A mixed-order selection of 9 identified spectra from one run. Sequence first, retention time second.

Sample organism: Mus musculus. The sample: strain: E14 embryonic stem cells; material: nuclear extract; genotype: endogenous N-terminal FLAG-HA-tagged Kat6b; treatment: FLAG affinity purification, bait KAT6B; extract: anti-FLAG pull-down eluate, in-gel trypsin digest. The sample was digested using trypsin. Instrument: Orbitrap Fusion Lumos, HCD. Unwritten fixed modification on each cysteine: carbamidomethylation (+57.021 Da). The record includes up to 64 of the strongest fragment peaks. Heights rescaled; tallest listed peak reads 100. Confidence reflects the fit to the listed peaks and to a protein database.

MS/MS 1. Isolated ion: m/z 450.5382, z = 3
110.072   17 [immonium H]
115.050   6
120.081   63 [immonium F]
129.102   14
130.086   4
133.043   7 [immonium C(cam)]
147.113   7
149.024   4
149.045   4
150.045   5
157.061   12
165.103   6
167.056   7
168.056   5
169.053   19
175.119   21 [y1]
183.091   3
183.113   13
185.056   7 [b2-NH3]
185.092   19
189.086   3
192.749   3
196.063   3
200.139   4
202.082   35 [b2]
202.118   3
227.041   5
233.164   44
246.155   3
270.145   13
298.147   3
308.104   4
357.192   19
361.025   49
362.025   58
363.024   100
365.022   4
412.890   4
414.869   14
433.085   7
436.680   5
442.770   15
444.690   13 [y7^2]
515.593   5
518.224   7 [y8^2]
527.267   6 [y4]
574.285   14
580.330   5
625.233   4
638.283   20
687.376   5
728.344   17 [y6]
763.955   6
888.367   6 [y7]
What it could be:
- SNIFCSNTNHR (99%)
Retention time: 38.0 min

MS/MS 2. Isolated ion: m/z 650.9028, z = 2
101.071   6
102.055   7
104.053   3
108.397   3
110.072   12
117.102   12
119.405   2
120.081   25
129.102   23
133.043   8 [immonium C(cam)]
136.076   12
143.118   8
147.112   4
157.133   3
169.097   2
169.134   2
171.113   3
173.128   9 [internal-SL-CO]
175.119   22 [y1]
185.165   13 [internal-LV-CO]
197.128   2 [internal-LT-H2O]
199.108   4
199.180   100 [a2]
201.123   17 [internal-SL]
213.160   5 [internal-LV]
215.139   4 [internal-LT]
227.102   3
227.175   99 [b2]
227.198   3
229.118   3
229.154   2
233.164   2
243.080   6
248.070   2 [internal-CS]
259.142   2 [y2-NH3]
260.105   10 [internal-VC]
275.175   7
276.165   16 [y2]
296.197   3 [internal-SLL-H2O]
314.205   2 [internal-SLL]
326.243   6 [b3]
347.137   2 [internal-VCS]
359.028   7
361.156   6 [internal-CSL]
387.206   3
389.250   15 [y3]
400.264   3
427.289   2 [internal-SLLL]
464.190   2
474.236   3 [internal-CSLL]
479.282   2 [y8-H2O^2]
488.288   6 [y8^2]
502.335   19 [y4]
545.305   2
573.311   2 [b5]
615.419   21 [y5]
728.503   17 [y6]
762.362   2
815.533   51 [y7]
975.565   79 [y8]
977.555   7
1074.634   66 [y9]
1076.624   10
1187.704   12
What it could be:
- ILVCSLLLLTR (99%)
Retention time: 120.3 min

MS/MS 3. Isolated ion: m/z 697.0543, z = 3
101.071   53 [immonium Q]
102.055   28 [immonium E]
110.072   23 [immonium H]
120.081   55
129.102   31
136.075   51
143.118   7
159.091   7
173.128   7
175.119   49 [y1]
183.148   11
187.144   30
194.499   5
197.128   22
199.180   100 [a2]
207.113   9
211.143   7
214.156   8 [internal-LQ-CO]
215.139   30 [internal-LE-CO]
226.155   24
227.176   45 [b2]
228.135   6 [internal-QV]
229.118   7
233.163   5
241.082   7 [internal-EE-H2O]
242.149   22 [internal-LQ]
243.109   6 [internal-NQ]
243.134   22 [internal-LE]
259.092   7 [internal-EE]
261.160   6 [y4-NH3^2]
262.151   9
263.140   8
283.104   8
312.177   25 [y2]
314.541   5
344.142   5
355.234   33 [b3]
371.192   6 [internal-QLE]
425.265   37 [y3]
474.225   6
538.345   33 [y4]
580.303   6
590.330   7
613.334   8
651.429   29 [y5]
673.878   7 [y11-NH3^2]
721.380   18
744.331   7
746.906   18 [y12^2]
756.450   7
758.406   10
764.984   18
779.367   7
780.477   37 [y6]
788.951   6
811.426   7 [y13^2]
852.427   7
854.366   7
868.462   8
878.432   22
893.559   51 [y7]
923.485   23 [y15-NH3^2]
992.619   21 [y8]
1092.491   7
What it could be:
- LLQLEEENQVLELLIHR (90%)
Retention time: 126.5 min

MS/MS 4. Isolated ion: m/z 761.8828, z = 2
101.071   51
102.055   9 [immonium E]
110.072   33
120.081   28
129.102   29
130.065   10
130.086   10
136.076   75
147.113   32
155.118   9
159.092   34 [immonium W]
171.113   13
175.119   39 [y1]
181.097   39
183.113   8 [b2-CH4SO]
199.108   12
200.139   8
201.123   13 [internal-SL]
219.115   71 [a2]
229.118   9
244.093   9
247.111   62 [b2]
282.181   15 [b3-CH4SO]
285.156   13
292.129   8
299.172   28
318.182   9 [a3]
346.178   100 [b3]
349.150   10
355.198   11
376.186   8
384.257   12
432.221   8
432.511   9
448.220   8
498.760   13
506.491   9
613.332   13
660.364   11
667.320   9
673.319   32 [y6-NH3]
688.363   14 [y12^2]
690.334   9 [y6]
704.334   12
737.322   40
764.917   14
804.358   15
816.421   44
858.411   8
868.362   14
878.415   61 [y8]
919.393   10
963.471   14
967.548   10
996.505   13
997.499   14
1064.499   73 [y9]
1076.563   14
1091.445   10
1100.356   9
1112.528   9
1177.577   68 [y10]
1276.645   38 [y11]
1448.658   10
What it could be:
- M(ox)VVLWSTGEESLR (99%)
Likely also present: IPSAVGYQPTLATDMGTM(ox)QER, 3+, precursor 761.36. Ions: 432.22 y3 | 737.32 y6 | 816.42 b8 | 868.36 y7
Retention time: 92.0 min

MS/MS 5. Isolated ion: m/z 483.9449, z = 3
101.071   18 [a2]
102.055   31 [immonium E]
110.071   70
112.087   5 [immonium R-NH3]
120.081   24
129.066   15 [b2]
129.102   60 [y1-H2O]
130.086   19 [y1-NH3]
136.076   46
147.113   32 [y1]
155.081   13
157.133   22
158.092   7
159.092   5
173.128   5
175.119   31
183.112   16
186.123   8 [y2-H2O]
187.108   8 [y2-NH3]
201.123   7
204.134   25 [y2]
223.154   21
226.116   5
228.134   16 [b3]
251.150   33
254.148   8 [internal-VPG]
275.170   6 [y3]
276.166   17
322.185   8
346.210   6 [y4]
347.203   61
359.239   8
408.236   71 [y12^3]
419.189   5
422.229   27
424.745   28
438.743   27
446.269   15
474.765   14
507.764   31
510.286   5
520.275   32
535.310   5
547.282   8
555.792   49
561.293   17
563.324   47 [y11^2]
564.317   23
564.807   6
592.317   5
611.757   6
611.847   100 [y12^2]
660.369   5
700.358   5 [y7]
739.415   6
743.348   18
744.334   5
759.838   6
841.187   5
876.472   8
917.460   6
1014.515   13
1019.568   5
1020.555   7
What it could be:
- GAVPGVLRPQEAAGK (99%)
Likely also present: AIHLPEQLKEDR, 3+, precursor 483.60. Ions: 175.12 y1 | 322.19 b3 | 419.19 y3 | 547.28 y4 | 660.37 y5 | 1014.52 y8
Retention time: 54.1 min

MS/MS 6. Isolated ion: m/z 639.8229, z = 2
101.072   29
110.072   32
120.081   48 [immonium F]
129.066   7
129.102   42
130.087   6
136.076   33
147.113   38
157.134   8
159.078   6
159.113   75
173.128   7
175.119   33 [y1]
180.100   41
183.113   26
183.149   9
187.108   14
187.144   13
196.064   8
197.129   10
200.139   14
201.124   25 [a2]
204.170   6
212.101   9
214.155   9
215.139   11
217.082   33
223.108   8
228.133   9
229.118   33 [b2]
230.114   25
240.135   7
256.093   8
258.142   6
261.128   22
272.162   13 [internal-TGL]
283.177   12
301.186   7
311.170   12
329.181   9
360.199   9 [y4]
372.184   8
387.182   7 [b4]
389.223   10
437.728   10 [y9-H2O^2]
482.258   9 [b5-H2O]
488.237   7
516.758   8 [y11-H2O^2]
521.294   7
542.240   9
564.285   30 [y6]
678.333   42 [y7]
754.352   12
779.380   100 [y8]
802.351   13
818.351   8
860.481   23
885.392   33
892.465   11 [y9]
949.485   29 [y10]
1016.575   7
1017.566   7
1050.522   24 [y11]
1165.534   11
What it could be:
- LDTGLTNGFGGAR (99%)
Likely also present: AGTVMFEYGM(ox)R, 2+, precursor 639.29. Ions: 129.07 b2 | 230.11 b3 | 329.18 b4 | 542.24 y4 | 818.35 y6
Retention time: 74.4 min

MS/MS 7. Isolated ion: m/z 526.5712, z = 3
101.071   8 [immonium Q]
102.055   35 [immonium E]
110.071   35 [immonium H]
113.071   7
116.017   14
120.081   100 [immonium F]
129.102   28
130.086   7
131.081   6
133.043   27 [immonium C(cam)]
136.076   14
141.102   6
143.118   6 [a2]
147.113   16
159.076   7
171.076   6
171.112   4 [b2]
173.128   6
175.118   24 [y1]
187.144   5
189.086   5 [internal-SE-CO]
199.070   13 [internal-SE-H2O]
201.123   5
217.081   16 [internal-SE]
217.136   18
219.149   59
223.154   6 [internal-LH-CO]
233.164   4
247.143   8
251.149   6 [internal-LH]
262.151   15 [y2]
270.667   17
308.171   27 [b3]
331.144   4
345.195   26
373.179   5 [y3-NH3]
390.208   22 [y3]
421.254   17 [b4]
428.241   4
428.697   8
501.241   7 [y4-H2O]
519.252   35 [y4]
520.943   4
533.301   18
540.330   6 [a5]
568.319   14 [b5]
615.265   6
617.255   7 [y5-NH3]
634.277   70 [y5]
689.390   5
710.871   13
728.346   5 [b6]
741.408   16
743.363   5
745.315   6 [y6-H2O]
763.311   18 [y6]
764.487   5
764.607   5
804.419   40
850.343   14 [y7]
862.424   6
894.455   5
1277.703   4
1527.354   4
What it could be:
- GLHIFCSEDEQSR (99%)
Retention time: 59.9 min

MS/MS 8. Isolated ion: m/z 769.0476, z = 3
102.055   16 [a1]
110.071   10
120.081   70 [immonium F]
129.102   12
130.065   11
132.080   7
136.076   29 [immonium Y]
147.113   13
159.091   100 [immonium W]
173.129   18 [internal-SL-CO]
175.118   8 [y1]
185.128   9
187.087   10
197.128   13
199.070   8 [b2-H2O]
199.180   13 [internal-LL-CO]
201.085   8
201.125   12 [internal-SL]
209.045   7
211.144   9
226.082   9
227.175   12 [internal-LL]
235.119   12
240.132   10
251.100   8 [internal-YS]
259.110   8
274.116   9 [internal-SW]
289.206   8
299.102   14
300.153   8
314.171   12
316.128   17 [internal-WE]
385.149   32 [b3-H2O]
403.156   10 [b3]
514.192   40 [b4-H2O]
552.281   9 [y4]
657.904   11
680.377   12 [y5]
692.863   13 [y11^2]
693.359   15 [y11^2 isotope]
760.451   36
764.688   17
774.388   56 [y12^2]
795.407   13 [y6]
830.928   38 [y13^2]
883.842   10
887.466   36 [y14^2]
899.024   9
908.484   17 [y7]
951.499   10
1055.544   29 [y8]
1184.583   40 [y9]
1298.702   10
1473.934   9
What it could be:
- ESWELLYSLEFLDKEFTR (99%)
Retention time: 143.0 min

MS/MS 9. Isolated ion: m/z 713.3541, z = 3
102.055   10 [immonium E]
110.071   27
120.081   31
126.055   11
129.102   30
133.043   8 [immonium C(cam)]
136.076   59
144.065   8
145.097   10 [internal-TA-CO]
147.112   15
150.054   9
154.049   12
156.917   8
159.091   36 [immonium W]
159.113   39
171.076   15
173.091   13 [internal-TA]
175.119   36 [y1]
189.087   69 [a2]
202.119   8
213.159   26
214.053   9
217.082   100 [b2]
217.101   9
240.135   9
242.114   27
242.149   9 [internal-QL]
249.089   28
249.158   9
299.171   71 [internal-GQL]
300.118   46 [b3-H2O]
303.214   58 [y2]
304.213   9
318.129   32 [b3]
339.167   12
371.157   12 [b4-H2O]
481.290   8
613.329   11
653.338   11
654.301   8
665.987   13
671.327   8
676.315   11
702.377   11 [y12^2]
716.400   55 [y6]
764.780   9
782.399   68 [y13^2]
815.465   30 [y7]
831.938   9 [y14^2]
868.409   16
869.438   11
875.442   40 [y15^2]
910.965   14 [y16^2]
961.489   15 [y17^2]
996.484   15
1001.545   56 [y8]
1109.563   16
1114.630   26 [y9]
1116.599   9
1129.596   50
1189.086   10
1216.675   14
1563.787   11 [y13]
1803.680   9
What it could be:
- SETASVCSTTLWVGQLDKR (99%)
Retention time: 86.5 min